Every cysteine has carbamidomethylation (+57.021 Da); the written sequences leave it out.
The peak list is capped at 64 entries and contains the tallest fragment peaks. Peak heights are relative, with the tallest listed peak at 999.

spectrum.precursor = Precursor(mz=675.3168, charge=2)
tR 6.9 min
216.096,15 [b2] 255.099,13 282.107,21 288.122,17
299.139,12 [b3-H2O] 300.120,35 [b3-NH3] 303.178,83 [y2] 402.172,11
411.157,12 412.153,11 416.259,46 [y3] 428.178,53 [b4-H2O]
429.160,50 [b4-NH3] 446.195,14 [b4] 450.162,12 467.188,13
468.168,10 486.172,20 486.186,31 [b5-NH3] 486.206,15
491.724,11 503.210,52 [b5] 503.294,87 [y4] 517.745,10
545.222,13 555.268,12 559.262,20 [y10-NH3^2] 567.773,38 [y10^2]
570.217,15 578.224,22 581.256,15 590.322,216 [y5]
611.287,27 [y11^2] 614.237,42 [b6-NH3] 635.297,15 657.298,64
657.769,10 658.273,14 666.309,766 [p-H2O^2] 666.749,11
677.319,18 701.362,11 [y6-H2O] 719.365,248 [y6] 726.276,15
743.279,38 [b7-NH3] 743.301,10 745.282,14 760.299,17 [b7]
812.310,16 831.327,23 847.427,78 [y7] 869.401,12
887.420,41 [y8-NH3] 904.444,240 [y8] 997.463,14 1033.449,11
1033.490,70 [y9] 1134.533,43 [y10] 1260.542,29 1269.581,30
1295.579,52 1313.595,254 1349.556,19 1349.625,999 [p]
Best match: QSTEGQESSIQR (0.99)
Modified residues: none | Formula: C52H88N18O24 | Precursor error: -2.1 ppm | Bonds covered: 10 of 11 | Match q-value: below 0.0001 | From protein: ABC transporter related (Amuc_0157, B2ULV7) | Position in protein: 4-15 | Precursor neutral mass: 1348.619 Da | Residues whose order the peaks leave open: Q11-R12

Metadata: The sample was prepared from Akkermansia muciniphila ATCC BAA-835. Conditions of this sample: strain: ATCC BAA-835; treatment: monoculture; medium: BHI base medium; material: cell pellet; time: 24 h. Protease used: trypsin. The data come from timsTOF Pro.